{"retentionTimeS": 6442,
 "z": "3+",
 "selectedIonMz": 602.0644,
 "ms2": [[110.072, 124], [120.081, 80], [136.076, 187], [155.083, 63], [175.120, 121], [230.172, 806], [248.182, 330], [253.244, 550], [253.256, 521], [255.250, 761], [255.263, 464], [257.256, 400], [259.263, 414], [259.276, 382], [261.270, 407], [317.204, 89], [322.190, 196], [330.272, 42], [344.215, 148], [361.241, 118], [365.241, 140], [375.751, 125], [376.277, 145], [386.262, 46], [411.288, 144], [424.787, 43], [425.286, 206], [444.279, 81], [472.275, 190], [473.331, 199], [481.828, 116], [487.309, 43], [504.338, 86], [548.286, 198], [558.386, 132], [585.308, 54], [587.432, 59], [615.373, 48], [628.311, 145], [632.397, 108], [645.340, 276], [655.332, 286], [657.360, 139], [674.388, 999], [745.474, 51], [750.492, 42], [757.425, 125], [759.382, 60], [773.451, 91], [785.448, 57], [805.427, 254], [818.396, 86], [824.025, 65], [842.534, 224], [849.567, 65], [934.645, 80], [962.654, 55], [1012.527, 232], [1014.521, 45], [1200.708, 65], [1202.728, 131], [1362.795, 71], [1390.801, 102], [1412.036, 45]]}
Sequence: [+229.1629]-K[+229.1629]YVLPLQQK[+229.1629] - 0.90
Formula: C77[13C]12H149N16[15N]3O19
Monoisotopic mass: 1803.1591 Da
Precursor error: +6.8 ppm
Matched intensity: 19%
Bond coverage: 8 of 8
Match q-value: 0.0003
Protein match: procollagen-lysine 5-dioxygenase (MGAL_10B048243, A0A8B6E669)
Taxon: Mytilus galloprovincialis
Identified fragments:
mz,ion
136.076,immonium Y
230.172,cleaved tag
375.751,b2++
376.277,y1
425.286,b3++
481.828,b4++
487.309,y2-NH3
504.338,y2
587.432,b1
615.373,y3-NH3
632.397,y3
745.474,y4
750.492,b2
842.534,y5
849.567,b3
962.654,b4

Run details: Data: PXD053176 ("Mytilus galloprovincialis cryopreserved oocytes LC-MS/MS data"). The sample derives from Mytilus galloprovincialis. Recorded for this sample: material: oocytes; multiplexed conditions: seawater control, DMSO 1.5 M, ethylene glycol 1.5 M, each cryoprotectant with flash freezing or monitored slow freezing; fraction: 8. The enzyme used for digestion was trypsin. Which instrument? LTQ Orbitrap Elite.